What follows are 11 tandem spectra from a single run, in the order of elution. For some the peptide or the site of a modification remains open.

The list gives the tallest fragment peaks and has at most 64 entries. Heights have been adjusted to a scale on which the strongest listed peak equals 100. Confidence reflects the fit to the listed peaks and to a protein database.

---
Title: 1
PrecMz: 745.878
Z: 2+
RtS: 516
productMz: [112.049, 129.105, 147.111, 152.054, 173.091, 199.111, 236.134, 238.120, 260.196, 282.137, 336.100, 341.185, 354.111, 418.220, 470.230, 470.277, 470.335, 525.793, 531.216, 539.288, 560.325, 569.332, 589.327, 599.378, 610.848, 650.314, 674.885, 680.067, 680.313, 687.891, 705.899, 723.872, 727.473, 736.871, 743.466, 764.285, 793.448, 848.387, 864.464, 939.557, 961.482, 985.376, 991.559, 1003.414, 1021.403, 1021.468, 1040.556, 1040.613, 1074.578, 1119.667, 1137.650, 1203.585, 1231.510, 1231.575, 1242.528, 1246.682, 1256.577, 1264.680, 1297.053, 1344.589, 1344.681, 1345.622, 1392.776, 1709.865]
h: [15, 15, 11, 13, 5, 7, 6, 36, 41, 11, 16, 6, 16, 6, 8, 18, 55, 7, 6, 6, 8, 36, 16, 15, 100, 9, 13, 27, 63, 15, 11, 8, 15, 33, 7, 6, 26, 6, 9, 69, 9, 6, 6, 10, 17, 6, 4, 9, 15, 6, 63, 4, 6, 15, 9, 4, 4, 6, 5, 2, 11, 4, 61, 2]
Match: ATT[Phospho]PTPDKEPLLK
Estimated confidence: 0.99
Monoisotopic mass: 1489.7429 Da
Matched intensity: 51%
Cleavages seen: 9 of 12
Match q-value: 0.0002
Residues the ladder does not order: A1-T2, P6-D7, P10-L11
Peak assignments: 147.111 y1 | 173.091 b2 | 260.196 y2 | 336.100 b3-H2O | 341.185 PDK internal | 354.111 b3 | 470.277 y8(2+) | 470.335 y4 | 560.325 y10-H2O(2+) | 569.332 y10(2+) | 599.378 y5 | 610.848 y11-H3PO4(2+) | 727.473 y6 | 736.871 parent-H2O(2+) | 764.285 b7 | 939.557 y8 | 1003.414 b9-H2O | 1040.613 y9 | 1137.650 y10 | 1231.575 b11 | 1246.682 b12-H3PO4

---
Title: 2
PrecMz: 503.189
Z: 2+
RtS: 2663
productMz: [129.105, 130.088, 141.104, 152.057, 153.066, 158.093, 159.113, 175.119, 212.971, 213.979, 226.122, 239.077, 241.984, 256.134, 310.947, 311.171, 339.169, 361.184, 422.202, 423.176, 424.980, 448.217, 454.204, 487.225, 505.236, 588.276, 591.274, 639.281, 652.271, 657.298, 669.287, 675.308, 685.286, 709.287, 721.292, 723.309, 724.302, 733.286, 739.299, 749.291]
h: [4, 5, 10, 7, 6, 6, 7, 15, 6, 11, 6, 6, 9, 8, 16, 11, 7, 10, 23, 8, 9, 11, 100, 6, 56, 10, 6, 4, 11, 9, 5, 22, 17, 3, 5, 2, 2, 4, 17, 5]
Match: S[Phospho]VSM[Oxidation]GSADR
Estimated confidence: 0.90
Could also be: SVS[Phospho]M[Oxidation]GSADR (0.05)
The fragments leave the site open.
Monoisotopic mass: 1004.3634 Da
Matched intensity: 57%
Cleavages seen: 6 of 8
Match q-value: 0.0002
Residues the ladder does not order: S1-V2, A7-D8
Peak assignments (first sequence): 158.093 y1-NH3 | 175.119 y1 | 239.077 a2 | 361.184 y3 | 448.217 y4 | 454.204 parent-H3PO4(2+) | 487.225 y5-H2O | 505.236 y5 | 588.276 y6-CH4SO | 652.271 y6 | 675.308 y7-CH4SO | 721.292 y7-H2O | 733.286 b8-H3PO4 | 739.299 y7

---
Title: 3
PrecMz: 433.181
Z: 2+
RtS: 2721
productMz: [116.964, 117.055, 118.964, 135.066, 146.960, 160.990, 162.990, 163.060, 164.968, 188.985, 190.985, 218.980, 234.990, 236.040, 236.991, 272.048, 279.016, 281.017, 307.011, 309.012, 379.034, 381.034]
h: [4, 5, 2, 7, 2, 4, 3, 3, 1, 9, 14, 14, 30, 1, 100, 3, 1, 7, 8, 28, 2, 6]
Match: S[Phospho]ESLGHR
Estimated confidence: 0.55
Could also be: SES[Phospho]LGHR (0.05)
The fragments leave the site open.
Peak assignments (first sequence): nothing assigned

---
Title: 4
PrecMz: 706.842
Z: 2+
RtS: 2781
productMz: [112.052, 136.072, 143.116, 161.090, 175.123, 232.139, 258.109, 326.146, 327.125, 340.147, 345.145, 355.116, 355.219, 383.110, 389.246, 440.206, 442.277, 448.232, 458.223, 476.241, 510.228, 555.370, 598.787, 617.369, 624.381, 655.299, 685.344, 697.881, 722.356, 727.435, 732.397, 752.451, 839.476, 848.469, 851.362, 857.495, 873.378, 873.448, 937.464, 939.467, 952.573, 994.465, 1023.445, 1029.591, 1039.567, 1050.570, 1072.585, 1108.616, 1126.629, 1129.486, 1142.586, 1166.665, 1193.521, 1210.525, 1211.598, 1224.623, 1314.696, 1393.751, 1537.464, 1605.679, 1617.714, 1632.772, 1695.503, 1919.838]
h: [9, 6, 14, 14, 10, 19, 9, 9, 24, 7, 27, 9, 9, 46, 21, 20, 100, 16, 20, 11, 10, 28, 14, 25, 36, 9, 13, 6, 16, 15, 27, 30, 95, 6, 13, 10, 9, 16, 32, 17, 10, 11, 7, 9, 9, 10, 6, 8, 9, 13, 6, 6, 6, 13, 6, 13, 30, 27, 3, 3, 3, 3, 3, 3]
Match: TSSSISQS[Phospho]LPLGR
Estimated confidence: 0.99
Monoisotopic mass: 1411.6708 Da
Matched intensity: 47%
Cleavages seen: 7 of 12
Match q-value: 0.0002
Residues the ladder does not order: T1-S2, S3-I5, S6-Q7, P10-L11
Peak assignments: 161.090 a2 | 175.123 y1 | 232.139 y2 | 258.109 b3-H2O | 345.145 b4-H2O | 442.277 y4 | 458.223 b5-H2O | 476.241 b5 | 555.370 y5 | 624.381 y6-H3PO4 | 722.356 y6 | 752.451 y7-H3PO4 | 839.476 y8-H3PO4 | 873.448 b9-H3PO4 | 937.464 y8 | 952.573 y9-H3PO4 | 1126.629 y11-H3PO4 | 1224.623 y11

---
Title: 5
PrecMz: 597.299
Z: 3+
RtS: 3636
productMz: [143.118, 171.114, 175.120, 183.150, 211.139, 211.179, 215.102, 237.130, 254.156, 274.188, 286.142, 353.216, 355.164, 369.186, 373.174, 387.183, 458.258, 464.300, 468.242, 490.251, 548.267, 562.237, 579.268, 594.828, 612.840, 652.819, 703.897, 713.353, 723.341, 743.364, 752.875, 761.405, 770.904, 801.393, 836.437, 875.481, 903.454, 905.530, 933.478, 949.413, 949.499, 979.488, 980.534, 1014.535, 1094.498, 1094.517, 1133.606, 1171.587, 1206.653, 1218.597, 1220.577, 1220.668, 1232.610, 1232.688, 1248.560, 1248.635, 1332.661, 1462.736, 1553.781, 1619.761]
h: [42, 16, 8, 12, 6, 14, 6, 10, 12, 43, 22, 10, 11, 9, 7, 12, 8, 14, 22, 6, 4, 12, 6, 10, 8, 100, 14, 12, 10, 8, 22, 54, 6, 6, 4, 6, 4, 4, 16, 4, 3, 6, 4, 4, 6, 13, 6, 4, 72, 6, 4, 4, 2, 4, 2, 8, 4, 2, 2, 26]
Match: AVDSLPLPRPSSS[Phospho]EVR
Estimated confidence: 0.40
Could also be: AVDSLPLPRPSS[Phospho]SEVR (0.35); AVDSLPLPRPS[Phospho]SSEVR (0.25)
The fragments leave the site open.
Peak assignments (first sequence): 143.118 a2 | 171.114 b2 | 175.120 y1 | 215.102 VD internal | 274.188 y2 | 286.142 b3 | 355.164 b4-H2O | 373.174 b4 | 464.300 PLPR internal | 468.242 b5-H2O | 652.819 y11(2+) | 703.897 y13-H3PO4(2+) | 743.364 y7-H3PO4 | 752.875 y13(2+) | 761.405 y14-H3PO4(2+) | 801.393 y14-H2O(2+) | 1094.498 y9 | 1206.653 y11-H3PO4 | 1220.668 b12 | 1619.761 y14

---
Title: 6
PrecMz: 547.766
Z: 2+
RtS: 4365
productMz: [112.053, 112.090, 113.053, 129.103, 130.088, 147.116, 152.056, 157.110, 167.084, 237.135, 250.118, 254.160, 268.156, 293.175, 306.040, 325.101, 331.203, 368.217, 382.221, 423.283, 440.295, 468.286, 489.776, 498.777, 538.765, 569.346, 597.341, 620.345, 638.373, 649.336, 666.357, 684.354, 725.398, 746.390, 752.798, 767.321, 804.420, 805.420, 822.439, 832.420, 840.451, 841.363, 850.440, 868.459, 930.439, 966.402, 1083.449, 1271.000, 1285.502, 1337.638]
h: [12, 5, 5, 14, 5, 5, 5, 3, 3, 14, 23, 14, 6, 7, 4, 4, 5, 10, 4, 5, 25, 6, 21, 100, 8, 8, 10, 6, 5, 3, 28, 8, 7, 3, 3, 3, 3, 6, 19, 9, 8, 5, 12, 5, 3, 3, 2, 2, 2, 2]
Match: RPTLESPS[Phospho]K
Estimated confidence: 0.65
Could also be: RPTLES[Phospho]PSK (0.35)
The fragments leave the site open.
Peak assignments (first sequence): 130.088 y1-NH3 | 237.135 b2-NH3 | 254.160 b2 | 440.295 a4 | 468.286 b4 | 498.777 parent-H3PO4(2+) | 538.765 parent-H2O(2+) | 597.341 b5 | 666.357 b6-H2O | 684.354 b6 | 840.451 y8-H3PO4 | 841.363 y7 | 850.440 b8-H3PO4

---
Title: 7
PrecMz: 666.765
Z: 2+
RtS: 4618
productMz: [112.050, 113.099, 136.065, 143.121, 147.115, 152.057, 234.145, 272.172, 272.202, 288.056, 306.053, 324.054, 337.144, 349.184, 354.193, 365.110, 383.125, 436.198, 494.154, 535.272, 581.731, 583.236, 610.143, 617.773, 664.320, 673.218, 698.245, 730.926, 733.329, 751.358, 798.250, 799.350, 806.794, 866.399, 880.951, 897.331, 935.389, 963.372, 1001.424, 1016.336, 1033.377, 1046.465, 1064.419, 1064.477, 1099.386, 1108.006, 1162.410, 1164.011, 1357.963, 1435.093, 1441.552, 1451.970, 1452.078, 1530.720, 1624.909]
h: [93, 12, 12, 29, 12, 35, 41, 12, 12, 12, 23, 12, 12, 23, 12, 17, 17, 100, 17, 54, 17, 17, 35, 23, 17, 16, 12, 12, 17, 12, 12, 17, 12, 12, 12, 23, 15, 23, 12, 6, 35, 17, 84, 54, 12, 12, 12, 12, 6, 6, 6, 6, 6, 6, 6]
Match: AVES[Phospho]DSEVSDSK
Estimated confidence: 0.85
Could also be: AVESDS[Phospho]EVSDSK (0.10)
The fragments leave the site open.
Monoisotopic mass: 1331.5130 Da
Matched intensity: 44%
Cleavages seen: 8 of 11
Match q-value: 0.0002
Residues the ladder does not order: A1-V2, S4-D5, S9-D10
Peak assignments (first sequence): 147.115 y1 | 234.145 y2 | 436.198 y4 | 535.272 y5 | 617.773 parent-H3PO4(2+) | 664.320 y6 | 733.329 y7-H2O | 751.358 y7 | 798.250 b7 | 799.350 b8-H3PO4 | 897.331 b8 | 935.389 y9-H3PO4 | 1001.424 b10-H3PO4 | 1016.336 y9-NH3 | 1033.377 y9 | 1064.419 y10-H3PO4 | 1099.386 b10 | 1162.410 y10

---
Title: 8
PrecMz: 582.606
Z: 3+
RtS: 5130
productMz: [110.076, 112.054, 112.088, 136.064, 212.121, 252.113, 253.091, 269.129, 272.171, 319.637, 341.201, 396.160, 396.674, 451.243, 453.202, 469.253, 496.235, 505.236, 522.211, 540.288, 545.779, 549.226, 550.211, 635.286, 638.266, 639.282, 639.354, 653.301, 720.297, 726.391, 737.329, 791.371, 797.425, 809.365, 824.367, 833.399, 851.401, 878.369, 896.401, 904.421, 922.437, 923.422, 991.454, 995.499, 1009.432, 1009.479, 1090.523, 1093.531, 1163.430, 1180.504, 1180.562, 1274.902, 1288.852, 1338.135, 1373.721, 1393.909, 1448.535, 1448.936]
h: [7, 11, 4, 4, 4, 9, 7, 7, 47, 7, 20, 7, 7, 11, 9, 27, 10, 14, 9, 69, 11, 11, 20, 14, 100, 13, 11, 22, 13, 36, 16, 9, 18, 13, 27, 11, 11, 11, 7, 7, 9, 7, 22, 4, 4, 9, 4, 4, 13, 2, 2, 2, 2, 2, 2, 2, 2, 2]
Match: ISGNHGSPTASVAQS[Phospho]PR
Estimated confidence: 0.90
Monoisotopic mass: 1744.7894 Da
Matched intensity: 67%
Cleavages seen: 6 of 16
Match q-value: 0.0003
Residues the ladder does not order: I1-S7, P8-T9, A13-S15, P16-R17
Peak assignments: 112.088 imm R-NH3 | 272.171 y2 | 319.637 y5(2+) | 396.160 SGNH internal | 469.253 y4-H3PO4 | 496.235 b11-H2O(2+) | 505.236 b11(2+) | 540.288 y5-H3PO4 | 635.286 b7-H2O | 638.266 y5 | 639.354 y6-H3PO4 | 653.301 b7 | 726.391 y7-H3PO4 | 737.329 y6 | 797.425 y8-H3PO4 | 824.367 y7 | 833.399 b9-H2O | 851.401 b9 | 878.369 y8-NH3 | 904.421 b10-H2O | 922.437 b10 | 991.454 b11-H2O | 1009.479 b11 | 1090.523 b12-H2O

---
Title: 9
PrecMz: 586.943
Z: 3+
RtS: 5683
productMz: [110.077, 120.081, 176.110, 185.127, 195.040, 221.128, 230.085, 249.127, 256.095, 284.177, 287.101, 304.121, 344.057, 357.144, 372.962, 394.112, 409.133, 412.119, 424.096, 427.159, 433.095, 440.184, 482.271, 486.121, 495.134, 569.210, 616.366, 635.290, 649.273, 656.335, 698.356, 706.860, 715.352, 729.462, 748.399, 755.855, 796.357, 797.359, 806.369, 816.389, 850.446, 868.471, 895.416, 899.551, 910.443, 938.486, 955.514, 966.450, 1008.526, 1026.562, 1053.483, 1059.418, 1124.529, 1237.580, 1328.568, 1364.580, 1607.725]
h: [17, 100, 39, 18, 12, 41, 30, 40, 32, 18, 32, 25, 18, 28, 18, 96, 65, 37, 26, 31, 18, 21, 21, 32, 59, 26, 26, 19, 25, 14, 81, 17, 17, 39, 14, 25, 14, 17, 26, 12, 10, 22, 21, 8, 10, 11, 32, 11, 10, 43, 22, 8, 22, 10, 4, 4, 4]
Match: FTDSALASAVFS[Phospho]PTHK
Estimated confidence: 0.95
Monoisotopic mass: 1757.8026 Da
Matched intensity: 41%
Cleavages seen: 11 of 15
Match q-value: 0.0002
Residues the ladder does not order: D3-A5, P13-T14, H15-K16
Peak assignments: 120.081 imm F | 221.128 a2 | 249.127 b2 | 284.177 y2 | 482.271 y4 | 649.273 y5 | 698.356 y6-H3PO4 | 706.860 y14-H3PO4(2+) | 755.855 y14(2+) | 796.357 y6 | 797.359 y15-H2O(2+) | 806.369 y15(2+) | 868.471 y8-H3PO4 | 895.416 y7 | 955.514 y9-H3PO4 | 966.450 y8 | 1026.562 y10-H3PO4 | 1053.483 y9 | 1124.529 y10 | 1237.580 y11

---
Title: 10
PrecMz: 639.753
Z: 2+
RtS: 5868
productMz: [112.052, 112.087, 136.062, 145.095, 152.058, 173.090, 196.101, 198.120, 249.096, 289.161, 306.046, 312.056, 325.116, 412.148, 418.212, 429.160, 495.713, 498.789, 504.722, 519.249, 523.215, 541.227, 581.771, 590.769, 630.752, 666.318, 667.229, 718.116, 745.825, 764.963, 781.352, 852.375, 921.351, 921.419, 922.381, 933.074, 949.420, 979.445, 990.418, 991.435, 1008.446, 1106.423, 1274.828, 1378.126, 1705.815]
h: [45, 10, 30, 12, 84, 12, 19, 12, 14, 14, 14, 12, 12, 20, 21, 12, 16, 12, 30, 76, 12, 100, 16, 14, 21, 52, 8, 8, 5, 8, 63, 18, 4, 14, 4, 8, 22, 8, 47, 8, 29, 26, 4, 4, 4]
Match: ATSS[Phospho]ADFTENR
Estimated confidence: 0.75
Could also be: ATS[Phospho]SADFTENR (0.20)
The fragments leave the site open.
Peak assignments (first sequence): 112.087 imm R-NH3 | 145.095 a2 | 173.090 b2 | 289.161 y2 | 418.212 y3 | 504.722 y9-H3PO4(2+) | 519.249 y4 | 590.769 parent-H3PO4(2+) | 630.752 parent-H2O(2+) | 666.318 y5 | 781.352 y6 | 852.375 y7 | 921.419 y8-H3PO4 | 1008.446 y9-H3PO4 | 1106.423 y9

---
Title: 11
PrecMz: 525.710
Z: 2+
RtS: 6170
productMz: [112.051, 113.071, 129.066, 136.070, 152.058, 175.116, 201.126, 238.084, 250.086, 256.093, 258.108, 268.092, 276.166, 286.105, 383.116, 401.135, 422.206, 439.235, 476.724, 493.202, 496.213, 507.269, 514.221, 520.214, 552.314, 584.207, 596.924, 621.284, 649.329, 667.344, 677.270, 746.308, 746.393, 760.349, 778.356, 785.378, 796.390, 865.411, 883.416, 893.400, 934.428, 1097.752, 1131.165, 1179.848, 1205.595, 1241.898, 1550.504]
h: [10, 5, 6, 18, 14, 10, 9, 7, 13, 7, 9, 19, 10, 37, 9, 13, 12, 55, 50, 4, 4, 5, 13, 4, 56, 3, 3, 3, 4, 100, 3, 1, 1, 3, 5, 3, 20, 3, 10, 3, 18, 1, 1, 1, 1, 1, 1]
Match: S[Phospho]SEDIYTR
Estimated confidence: 0.95
Monoisotopic mass: 1049.4067 Da
Matched intensity: 67%
Cleavages seen: 7 of 7
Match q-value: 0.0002
Residues the ladder does not order: none
Peak assignments: 175.116 y1 | 276.166 y2 | 286.105 b3-H3PO4 | 401.135 b4-H3PO4 | 422.206 y3-NH3 | 439.235 y3 | 476.724 parent-H3PO4(2+) | 514.221 b5-H3PO4 | 552.314 y4 | 649.329 y5-H2O | 667.344 y5 | 677.270 b6-H3PO4 | 796.390 y6 | 865.411 y7-H2O | 883.416 y7

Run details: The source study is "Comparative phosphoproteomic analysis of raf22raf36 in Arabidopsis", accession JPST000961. The sample originates from Arabidopsis thaliana. For digestion, trypsin was used. Instrument of acquisition: TripleTOF 5600.